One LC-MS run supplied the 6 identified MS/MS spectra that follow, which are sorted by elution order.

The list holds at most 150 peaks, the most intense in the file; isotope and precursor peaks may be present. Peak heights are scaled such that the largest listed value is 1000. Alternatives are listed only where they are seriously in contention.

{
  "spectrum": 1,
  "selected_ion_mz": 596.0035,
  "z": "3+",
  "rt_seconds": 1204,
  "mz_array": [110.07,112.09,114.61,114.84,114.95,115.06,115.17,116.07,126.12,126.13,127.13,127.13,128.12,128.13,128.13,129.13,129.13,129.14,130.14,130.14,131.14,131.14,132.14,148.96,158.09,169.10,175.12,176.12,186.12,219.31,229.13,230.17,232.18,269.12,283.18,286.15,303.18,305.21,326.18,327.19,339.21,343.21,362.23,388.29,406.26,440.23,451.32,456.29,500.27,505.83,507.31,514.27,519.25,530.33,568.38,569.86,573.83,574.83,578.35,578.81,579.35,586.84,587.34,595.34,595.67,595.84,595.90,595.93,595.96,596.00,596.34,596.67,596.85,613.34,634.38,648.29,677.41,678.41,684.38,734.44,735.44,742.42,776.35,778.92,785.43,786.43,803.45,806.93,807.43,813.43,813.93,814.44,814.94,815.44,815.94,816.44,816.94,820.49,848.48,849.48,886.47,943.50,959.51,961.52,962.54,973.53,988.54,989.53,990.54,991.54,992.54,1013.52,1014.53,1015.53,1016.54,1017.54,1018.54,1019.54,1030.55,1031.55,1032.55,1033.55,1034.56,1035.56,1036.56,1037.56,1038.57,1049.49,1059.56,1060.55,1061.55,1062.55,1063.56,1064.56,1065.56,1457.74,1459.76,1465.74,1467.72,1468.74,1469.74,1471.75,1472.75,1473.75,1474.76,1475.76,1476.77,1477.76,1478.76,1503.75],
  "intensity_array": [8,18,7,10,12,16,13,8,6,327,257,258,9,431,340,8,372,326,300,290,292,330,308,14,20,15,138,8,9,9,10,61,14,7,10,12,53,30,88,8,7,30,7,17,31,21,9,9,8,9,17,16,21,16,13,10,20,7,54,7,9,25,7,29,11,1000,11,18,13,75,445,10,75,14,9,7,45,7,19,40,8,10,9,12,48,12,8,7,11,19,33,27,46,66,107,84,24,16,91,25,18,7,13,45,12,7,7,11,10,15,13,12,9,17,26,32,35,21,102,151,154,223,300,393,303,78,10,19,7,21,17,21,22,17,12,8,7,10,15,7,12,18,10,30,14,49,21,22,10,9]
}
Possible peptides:
1) [+304.2071]-K[+304.2071]SSVQESEQR (confidence 0.90)
Mods: a TMTpro tag on the N-terminus and a TMTpro tag on K1
Elemental formula: C62[13C]14H130N18[15N]4O26
Calculated mass: 1784.9878 Da
Bonds covered: 7 of 9
What each peak is: 112.09 -> imm R-NH3; 126.12 -> reporter; 126.13 -> reporter; 127.13 -> reporter; 127.13 -> reporter; 128.12 -> reporter; 128.13 -> reporter; 128.13 -> reporter; 129.13 -> reporter; 129.13 -> reporter; 129.14 -> reporter; 130.14 -> reporter; 130.14 -> reporter; 131.14 -> reporter; 131.14 -> reporter; 132.14 -> reporter; 158.09 -> y1-NH3; 175.12 -> y1; 176.12 -> y1 13C; 286.15 -> y2-NH3; 303.18 -> y2; 305.21 -> tag ion; 456.29 -> b3 2+; 505.83 -> b4 2+; 519.25 -> y4; 569.86 -> b5 2+; 596.00 -> parent 3+; 634.38 -> b6 2+; 648.29 -> y5; 742.42 -> b8 2+; 776.35 -> y6; 1049.49 -> y9
Likely also present: [+304.2071]-TTAVGNPAR [z=2] - 343.21 -> y3; 507.31 -> b2; 514.27 -> y5; 578.35 -> b3; 613.34 -> y6; 677.41 -> b4; 684.38 -> y7; 734.44 -> b5; 785.43 -> y8; 848.48 -> b6

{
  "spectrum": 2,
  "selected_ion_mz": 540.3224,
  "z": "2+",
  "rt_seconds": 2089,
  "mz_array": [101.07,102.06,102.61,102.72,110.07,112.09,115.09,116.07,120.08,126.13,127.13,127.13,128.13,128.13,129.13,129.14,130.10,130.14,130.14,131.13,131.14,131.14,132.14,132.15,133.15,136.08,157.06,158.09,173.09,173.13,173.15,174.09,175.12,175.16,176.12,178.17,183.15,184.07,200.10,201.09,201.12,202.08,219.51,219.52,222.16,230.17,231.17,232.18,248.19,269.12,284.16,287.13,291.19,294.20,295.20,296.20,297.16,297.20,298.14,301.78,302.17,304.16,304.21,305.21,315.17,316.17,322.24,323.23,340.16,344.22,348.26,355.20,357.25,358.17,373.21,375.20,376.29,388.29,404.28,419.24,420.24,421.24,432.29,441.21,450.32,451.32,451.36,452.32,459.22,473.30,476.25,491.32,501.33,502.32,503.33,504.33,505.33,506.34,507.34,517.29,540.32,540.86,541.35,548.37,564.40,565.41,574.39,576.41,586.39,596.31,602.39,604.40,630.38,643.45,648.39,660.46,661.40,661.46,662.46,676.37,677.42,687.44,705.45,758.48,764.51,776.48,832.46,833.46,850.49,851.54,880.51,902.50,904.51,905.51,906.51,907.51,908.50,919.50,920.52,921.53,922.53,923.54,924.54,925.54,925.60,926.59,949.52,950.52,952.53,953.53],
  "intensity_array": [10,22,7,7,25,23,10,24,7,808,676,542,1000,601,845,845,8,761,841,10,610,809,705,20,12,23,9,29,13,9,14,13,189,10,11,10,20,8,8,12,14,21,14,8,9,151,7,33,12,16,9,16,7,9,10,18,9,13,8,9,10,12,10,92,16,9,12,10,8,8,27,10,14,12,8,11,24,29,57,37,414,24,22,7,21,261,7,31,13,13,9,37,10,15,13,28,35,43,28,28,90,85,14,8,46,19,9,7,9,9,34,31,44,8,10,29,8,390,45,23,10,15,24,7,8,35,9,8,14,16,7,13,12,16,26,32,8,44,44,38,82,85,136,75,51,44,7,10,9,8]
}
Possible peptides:
1) [+304.2071]-VSLTAER (confidence 0.99)
Mods: a TMTpro tag on the N-terminus
Elemental formula: C40[13C]7H83N11[15N]2O15
Calculated mass: 1078.6307 Da
Bonds covered: 6 of 6
What each peak is: 102.06 -> imm E; 112.09 -> imm R-NH3; 126.13 -> reporter; 127.13 -> reporter; 127.13 -> reporter; 128.13 -> reporter; 128.13 -> reporter; 129.13 -> reporter; 129.14 -> reporter; 130.14 -> reporter; 130.14 -> reporter; 131.13 -> reporter; 131.14 -> reporter; 131.14 -> reporter; 132.14 -> reporter; 132.15 -> reporter; 133.15 -> reporter; 158.09 -> y1-NH3; 175.12 -> y1; 176.12 -> y1 13C; 287.13 -> y2-NH3; 304.16 -> y2; 305.21 -> tag ion; 358.17 -> y3-NH3; 375.20 -> y3; 376.29 -> a1; 404.28 -> b1; 459.22 -> y4-NH3; 473.30 -> b2-H2O; 476.25 -> y4; 491.32 -> b2; 540.32 -> parent 2+; 576.41 -> a3; 586.39 -> b3-H2O; 604.40 -> b3; 676.37 -> y6; 687.44 -> b4-H2O; 705.45 -> b4; 758.48 -> b5-H2O; 776.48 -> b5

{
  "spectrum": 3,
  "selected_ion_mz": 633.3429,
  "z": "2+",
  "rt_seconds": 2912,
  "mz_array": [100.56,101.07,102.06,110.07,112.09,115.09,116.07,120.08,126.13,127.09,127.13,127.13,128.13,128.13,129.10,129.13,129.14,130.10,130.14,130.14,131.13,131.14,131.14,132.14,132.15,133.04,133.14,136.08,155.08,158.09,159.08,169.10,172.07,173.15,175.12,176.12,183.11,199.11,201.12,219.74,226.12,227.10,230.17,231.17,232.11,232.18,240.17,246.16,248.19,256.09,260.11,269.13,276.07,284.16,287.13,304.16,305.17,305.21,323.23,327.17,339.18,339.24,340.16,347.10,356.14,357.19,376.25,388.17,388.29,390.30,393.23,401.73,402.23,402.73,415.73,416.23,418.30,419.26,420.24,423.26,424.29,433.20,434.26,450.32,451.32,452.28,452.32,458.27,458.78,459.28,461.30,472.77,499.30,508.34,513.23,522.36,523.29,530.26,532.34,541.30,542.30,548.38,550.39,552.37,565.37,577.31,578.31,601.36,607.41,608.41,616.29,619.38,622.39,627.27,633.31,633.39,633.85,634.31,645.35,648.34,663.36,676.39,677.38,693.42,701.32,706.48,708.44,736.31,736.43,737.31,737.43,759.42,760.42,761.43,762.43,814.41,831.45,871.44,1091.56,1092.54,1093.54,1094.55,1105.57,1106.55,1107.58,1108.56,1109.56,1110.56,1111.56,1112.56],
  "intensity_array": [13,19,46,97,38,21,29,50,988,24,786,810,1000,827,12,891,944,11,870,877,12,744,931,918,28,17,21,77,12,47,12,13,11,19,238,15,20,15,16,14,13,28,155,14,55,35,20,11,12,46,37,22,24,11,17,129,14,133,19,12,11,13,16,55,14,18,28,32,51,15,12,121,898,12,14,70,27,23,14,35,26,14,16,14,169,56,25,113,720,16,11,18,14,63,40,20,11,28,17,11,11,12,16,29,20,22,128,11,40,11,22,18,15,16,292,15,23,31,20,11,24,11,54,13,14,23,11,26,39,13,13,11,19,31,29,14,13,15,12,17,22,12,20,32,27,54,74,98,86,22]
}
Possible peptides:
1) [+304.2071]-FLGNPEER (confidence 0.90)
Mods: a TMTpro tag on the N-terminus
Elemental formula: C50[13C]7H89N13[15N]2O17
Calculated mass: 1264.6736 Da
Bonds covered: 7 of 7
What each peak is: 102.06 -> imm E; 112.09 -> imm R-NH3; 120.08 -> imm F; 126.13 -> reporter; 127.13 -> reporter; 127.13 -> reporter; 128.13 -> reporter; 128.13 -> reporter; 129.13 -> reporter; 129.14 -> reporter; 130.14 -> reporter; 130.14 -> reporter; 131.13 -> reporter; 131.14 -> reporter; 131.14 -> reporter; 132.14 -> reporter; 132.15 -> reporter; 133.14 -> reporter; 158.09 -> y1-NH3; 175.12 -> y1; 176.12 -> y1 13C; 287.13 -> y2-NH3; 304.16 -> y2; 305.17 -> y2 13C; 305.21 -> tag ion; 424.29 -> a1; 433.20 -> y3; 452.28 -> b1; 513.23 -> y4-NH3; 530.26 -> y4; 565.37 -> b2; 622.39 -> b3; 627.27 -> y5-NH3; 701.32 -> y6; 708.44 -> a4; 736.43 -> b4; 737.43 -> b4 13C; 814.41 -> y7; 1091.56 -> b7

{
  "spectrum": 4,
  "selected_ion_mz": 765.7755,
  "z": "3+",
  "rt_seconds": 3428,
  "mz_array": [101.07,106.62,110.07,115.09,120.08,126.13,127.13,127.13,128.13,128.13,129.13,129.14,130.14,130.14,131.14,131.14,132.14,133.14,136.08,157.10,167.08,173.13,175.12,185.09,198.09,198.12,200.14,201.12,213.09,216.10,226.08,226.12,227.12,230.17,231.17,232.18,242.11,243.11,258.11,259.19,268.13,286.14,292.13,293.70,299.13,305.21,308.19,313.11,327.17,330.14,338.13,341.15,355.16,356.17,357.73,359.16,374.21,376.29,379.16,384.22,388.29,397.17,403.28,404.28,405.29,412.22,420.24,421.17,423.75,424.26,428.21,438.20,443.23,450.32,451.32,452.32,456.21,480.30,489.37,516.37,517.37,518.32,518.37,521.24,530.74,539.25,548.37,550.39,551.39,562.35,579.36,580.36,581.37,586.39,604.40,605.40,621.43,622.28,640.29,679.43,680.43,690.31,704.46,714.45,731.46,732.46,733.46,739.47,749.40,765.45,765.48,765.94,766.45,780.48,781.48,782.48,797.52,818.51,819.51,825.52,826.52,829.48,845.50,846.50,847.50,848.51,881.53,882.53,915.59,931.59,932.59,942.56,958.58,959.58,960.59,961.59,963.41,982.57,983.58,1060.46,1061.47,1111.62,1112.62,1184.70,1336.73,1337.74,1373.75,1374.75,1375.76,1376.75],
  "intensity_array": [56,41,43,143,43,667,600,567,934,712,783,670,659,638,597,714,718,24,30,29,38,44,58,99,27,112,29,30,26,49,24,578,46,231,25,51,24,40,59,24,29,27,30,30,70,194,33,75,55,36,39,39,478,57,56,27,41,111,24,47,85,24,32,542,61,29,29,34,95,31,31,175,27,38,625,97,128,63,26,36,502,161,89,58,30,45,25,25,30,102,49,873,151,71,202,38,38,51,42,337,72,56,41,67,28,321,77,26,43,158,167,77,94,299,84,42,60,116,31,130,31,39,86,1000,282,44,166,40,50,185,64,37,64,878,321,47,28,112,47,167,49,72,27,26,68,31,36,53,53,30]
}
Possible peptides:
1) [+304.2071]-VISQNLPQETTTVEK[+304.2071] (confidence 0.99)
Mods: a TMTpro tag on the N-terminus and a TMTpro tag on K15
Elemental formula: C88[13C]14H173N21[15N]4O33
Calculated mass: 2294.2979 Da
Bonds covered: 13 of 14
What each peak is: 101.07 -> imm Q; 126.13 -> reporter; 127.13 -> reporter; 127.13 -> reporter; 128.13 -> reporter; 128.13 -> reporter; 129.13 -> reporter; 129.14 -> reporter; 130.14 -> reporter; 130.14 -> reporter; 131.14 -> reporter; 131.14 -> reporter; 132.14 -> reporter; 133.14 -> reporter; 173.13 -> int IS-CO; 198.09 -> int SQ-H2O; 198.12 -> int PQ-CO; 201.12 -> int IS; 216.10 -> int SQ; 226.12 -> int PQ; 227.12 -> int PQ 13C; 243.11 -> int QN; 258.11 -> int QE; 305.21 -> tag ion; 330.14 -> int SQN; 341.15 -> int QET-H2O; 355.16 -> int PQE; 356.17 -> int PQE 13C; 359.16 -> int QET; 376.29 -> a1; 404.28 -> b1; 405.29 -> b1 13C; 443.23 -> int ISQN; 451.32 -> y1; 452.32 -> y1 13C; 456.21 -> int PQET; 489.37 -> a2; 517.37 -> b2; 518.37 -> b2 13C; 562.35 -> y2-H2O; 580.36 -> y2; 581.37 -> y2 13C; 586.39 -> b3-H2O; 604.40 -> b3; 605.40 -> b3 13C; 679.43 -> y3; 680.43 -> y3 13C; 704.46 -> a4; 714.45 -> b4-H2O; 732.46 -> b4; 733.46 -> b4 13C; 780.48 -> y4; 781.48 -> y4 13C; 782.48 -> y4 13C2; 818.51 -> a5; 819.51 -> a5 13C; 829.48 -> b5-NH3; 846.50 -> b5; 847.50 -> b5 13C; 848.51 -> b5 13C2; 881.53 -> y5; 882.53 -> y5 13C; 931.59 -> a6; 932.59 -> a6 13C; 942.56 -> b6-NH3; 959.58 -> b6; 960.59 -> b6 13C; 961.59 -> b6 13C2; 982.57 -> y6; 983.58 -> y6 13C; 1111.62 -> y7; 1112.62 -> y7 13C; 1184.70 -> b8; 1336.73 -> y9; 1337.74 -> y9 13C
Likely also present: [+304.2071]-VGGPPLPSGGLPGTDNSDQAR [z=3] - 175.12 -> y1; 374.21 -> y3; 518.32 -> b3; 690.31 -> y6; 825.52 -> b6; 963.41 -> y9; 1060.46 -> y10

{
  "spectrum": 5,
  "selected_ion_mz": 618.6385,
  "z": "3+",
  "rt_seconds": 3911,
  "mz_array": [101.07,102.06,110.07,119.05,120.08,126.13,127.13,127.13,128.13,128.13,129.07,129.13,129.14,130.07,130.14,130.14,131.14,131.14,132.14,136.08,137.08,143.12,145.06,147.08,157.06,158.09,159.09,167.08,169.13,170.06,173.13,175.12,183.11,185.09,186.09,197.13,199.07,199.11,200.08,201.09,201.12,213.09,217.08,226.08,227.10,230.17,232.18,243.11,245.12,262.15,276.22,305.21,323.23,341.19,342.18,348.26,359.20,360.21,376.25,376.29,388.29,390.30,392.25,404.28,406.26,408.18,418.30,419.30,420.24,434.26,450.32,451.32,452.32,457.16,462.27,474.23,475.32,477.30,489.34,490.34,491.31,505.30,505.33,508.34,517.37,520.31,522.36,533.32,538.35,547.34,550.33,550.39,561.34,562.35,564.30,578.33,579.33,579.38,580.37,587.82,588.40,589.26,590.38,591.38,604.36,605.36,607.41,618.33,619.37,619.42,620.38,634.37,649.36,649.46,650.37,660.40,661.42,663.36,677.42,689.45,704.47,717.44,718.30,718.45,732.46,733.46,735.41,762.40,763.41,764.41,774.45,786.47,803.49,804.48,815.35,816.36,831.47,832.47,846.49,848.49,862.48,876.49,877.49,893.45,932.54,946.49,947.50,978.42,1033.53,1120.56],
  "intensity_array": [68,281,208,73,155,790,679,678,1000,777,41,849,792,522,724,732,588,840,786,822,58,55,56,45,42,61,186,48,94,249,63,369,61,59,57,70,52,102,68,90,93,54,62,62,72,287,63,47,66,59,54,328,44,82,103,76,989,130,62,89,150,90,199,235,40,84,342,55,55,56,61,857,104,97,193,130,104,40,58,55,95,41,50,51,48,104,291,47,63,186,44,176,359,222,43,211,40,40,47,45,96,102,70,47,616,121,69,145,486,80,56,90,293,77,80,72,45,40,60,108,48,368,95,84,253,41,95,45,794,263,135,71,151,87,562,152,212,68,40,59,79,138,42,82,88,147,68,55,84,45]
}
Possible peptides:
1) [+304.2071]-SWANLYPEDDPSR (confidence 0.99)
Mods: a TMTpro tag on the N-terminus
Elemental formula: C76[13C]7H121N19[15N]2O27
Calculated mass: 1852.8916 Da
Bonds covered: 12 of 12
What each peak is: 102.06 -> imm E; 126.13 -> reporter; 127.13 -> reporter; 127.13 -> reporter; 128.13 -> reporter; 128.13 -> reporter; 129.13 -> reporter; 129.14 -> reporter; 130.14 -> reporter; 130.14 -> reporter; 131.14 -> reporter; 131.14 -> reporter; 132.14 -> reporter; 136.08 -> imm Y; 137.08 -> imm Y 13C; 158.09 -> y1-NH3; 159.09 -> imm W; 175.12 -> y1; 245.12 -> y2-NH3; 262.15 -> y2; 305.21 -> tag ion; 341.19 -> y3-H2O; 342.18 -> y3-NH3; 359.20 -> y3; 360.21 -> y3 13C; 392.25 -> b1; 408.18 -> y7 2+; 457.16 -> int PEDD; 474.23 -> y4; 550.33 -> a2; 578.33 -> b2; 579.33 -> b2 13C; 589.26 -> y5; 649.36 -> b3; 650.37 -> b3 13C; 718.30 -> y6; 735.41 -> a4; 763.41 -> b4; 764.41 -> b4 13C; 815.35 -> y7; 816.36 -> y7 13C; 848.49 -> a5; 876.49 -> b5; 877.49 -> b5 13C; 978.42 -> y8

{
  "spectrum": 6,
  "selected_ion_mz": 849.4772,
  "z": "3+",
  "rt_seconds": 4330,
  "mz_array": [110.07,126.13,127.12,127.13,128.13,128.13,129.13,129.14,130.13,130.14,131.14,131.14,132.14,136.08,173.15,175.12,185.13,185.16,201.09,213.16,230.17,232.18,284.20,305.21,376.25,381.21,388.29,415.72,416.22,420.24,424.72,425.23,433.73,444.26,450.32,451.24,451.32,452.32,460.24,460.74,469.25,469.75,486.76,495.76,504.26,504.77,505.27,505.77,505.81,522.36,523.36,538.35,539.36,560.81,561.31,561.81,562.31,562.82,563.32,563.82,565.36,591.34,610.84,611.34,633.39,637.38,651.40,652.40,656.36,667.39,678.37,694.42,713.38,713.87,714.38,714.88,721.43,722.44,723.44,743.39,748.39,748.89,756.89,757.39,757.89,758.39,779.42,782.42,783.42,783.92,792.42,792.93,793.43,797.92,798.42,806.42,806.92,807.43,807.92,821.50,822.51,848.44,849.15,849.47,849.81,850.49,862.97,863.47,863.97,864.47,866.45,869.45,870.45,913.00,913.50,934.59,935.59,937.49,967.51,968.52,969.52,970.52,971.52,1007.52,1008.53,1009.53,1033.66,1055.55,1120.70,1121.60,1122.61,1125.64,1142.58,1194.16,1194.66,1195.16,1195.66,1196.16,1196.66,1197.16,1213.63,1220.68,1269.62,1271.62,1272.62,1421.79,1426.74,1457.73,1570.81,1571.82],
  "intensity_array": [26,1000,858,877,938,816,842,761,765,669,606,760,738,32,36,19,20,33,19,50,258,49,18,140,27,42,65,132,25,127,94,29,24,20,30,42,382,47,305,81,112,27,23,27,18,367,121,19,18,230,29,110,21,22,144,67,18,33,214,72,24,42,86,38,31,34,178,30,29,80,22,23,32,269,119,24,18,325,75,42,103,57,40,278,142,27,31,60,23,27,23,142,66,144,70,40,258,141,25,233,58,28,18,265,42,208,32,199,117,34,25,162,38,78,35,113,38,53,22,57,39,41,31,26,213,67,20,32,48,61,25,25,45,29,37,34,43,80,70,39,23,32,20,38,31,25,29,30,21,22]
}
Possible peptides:
1) [+304.2071]-DGK[+304.2071]TDWDSVIVAEAK[+304.2071] (confidence 0.99)
Mods: a TMTpro tag on the N-terminus, a TMTpro tag on K3 and a TMTpro tag on K15
Elemental formula: C95[13C]21H187N21[15N]6O35
Calculated mass: 2545.4210 Da
Bonds covered: 12 of 14
What each peak is: 126.13 -> reporter; 127.12 -> reporter; 127.13 -> reporter; 128.13 -> reporter; 128.13 -> reporter; 129.13 -> reporter; 129.14 -> reporter; 130.13 -> reporter; 130.14 -> reporter; 131.14 -> reporter; 131.14 -> reporter; 132.14 -> reporter; 185.16 -> int VI-CO; 201.09 -> int AE; 213.16 -> int VI; 284.20 -> int IVA; 305.21 -> tag ion; 420.24 -> b1; 451.32 -> y1; 452.32 -> y1 13C; 505.81 -> b4 2+; 522.36 -> y2; 523.36 -> y2 13C; 563.32 -> b5 2+; 563.82 -> b5 2+ 13C; 633.39 -> y3-H2O; 651.40 -> y3; 652.40 -> y3 13C; 656.36 -> b6 2+; 713.87 -> b7 2+; 714.38 -> b7 2+ 13C; 714.88 -> b7 2+ 13C2; 722.44 -> y4; 723.44 -> y4 13C; 748.39 -> b8-H2O 2+; 748.89 -> b8-H2O 2+ 13C; 757.39 -> b8 2+; 757.89 -> b8 2+ 13C; 758.39 -> b8 2+ 13C2; 797.92 -> b9-H2O 2+; 798.42 -> b9-H2O 2+ 13C; 806.92 -> b9 2+; 807.43 -> b9 2+ 13C; 807.92 -> b9 2+ 13C2; 821.50 -> y5; 822.51 -> y5 13C; 863.47 -> b10 2+; 863.97 -> b10 2+ 13C; 864.47 -> b10 2+ 13C2; 913.00 -> b11 2+; 913.50 -> b11 2+ 13C; 934.59 -> y6; 935.59 -> y6 13C; 1033.66 -> y7; 1120.70 -> y8; 1125.64 -> b5; 1421.79 -> y10; 1426.74 -> b7

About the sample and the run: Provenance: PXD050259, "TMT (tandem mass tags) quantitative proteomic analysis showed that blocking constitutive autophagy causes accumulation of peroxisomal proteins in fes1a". Material from Arabidopsis thaliana was analysed. The study asks how autophagy contributes to acquired thermotolerance in Arabidopsis lacking the HSP70 co-chaperone FES1a. atg7 and atg7 fes1a seedlings were heat-acclimated, exposed to lethal heat stress and allowed to recover for 24 h, with unstressed seedlings as controls, in three biological replicates. Proteomes were compared by TMT quantitative proteomics. Conditions of this sample: material: seedlings; medium: MS solid medium. Peptides were produced with trypsin as the protease. Spectra were recorded on Q Exactive HF using HCD fragmentation.